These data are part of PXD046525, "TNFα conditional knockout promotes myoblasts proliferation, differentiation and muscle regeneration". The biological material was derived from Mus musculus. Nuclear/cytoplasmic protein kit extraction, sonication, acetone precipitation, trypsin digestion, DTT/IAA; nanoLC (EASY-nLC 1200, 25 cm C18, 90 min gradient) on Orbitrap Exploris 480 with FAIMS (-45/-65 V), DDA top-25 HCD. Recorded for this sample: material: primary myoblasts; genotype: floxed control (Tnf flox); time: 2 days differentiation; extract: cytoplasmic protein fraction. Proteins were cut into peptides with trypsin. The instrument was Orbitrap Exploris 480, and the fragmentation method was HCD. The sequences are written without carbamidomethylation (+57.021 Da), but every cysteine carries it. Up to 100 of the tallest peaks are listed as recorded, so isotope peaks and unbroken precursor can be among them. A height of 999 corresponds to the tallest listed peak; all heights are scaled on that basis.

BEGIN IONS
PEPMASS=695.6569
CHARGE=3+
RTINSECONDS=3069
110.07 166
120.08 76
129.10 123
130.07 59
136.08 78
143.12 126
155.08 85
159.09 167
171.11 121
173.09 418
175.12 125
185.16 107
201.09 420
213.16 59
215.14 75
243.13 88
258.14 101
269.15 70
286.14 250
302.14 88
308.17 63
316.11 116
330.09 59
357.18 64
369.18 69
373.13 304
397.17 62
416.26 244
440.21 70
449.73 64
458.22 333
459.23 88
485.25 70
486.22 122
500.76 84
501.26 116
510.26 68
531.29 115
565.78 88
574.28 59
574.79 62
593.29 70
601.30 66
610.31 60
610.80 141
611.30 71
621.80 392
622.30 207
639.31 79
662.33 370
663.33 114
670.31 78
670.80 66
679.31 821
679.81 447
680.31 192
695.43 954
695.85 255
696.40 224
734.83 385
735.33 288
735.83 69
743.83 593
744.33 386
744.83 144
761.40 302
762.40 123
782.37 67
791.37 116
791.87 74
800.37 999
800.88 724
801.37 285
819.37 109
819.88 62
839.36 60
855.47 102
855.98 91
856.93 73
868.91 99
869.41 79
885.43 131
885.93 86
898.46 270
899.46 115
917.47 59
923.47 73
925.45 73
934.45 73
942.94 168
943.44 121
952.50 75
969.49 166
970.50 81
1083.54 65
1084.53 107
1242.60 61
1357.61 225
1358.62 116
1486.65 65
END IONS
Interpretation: AEDGILEN(deam)GTDAHVMDLQR (0.99)
Calculated monoisotopic mass: 2083.9480 Da
Precursor mass error: +0.4 ppm
Intensity explained: 73%
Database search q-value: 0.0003
Assignments:
110.07: H immonium
143.12: int GI-CO
171.11: int GI
173.09: a2
175.12: y1
201.09: b2
215.14: int LE-CO
243.13: int LE
286.14: int DGI
308.17: int AHV
316.11: b3
357.18: int DLQ
373.13: b4
416.26: y3
449.73: y7^2
458.22: a5
459.23: int VMDL
485.25: y8^2
486.22: b5
531.29: y4
593.29: y10^2
621.80: y11^2
622.30: y11^2 isotope
662.33: y5
663.33: y5 isotope
670.31: y12-H2O^2
670.80: y12-H2O^2 isotope
679.31: y12^2
679.81: y12^2 isotope
680.31: y12^2 2nd isotope
734.83: y13-H2O^2
735.33: y13-H2O^2 isotope
735.83: y13-H2O^2 2nd isotope
743.83: y13^2
744.33: y13^2 isotope
744.83: y13^2 2nd isotope
761.40: y6
762.40: y6 isotope
791.37: y14-H2O^2
791.87: y14-H2O^2 isotope
800.37: y14^2
800.88: y14^2 isotope
801.37: y14^2 2nd isotope
856.93: y15^2
885.43: y16^2
885.93: y16^2 isotope
898.46: y7
899.46: y7 isotope
942.94: y17^2
943.44: y17^2 isotope
969.49: y8
970.50: y8 isotope
1084.53: y9
1242.60: y11
1357.61: y12
1358.62: y12 isotope
1486.65: y13